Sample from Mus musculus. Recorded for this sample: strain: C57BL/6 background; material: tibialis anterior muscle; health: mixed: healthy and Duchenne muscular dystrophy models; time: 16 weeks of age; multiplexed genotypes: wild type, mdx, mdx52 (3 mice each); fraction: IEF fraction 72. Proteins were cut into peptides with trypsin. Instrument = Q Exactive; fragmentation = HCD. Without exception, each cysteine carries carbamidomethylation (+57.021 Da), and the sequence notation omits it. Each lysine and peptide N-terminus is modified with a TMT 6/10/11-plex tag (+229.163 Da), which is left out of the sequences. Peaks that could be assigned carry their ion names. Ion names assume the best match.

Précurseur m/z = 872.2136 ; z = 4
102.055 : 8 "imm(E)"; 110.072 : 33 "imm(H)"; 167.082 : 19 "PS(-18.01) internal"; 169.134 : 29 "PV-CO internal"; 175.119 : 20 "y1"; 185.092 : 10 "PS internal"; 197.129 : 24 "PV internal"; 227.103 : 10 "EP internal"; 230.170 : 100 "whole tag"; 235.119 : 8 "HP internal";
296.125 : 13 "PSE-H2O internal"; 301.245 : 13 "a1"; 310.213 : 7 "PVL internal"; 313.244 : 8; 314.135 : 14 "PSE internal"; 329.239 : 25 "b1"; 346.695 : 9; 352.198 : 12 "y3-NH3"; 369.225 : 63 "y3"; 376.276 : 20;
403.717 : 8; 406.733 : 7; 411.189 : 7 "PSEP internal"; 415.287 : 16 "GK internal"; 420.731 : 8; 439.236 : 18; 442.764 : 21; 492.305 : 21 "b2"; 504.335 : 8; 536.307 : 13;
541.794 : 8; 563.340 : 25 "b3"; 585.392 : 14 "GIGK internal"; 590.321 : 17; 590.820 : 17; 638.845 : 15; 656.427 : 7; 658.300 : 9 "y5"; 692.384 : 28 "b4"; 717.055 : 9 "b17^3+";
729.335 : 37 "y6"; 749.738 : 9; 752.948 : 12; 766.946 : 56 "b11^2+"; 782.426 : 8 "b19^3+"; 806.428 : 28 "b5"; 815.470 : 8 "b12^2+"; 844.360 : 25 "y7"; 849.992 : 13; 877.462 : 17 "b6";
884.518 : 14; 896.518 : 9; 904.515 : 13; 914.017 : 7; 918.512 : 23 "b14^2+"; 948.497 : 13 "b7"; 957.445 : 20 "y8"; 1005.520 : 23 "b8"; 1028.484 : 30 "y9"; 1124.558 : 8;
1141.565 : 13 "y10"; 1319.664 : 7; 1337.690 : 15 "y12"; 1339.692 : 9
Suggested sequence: VYAENAAGIGKPS(-18.01)HPSEPVLAIDACEPPR
Conf.: strong
Alternative assignments: none close
Modified residues: dehydration on S13
Molecular formula: C149[13C]8H247N39[15N]2O46S
Monoisotopic mass: 3484.8179 Da
Source protein: Titin (Ttn, A2ASS6)
Residues: 28533-28561
Species: Mus musculus
Observed mass: 3484.825 Da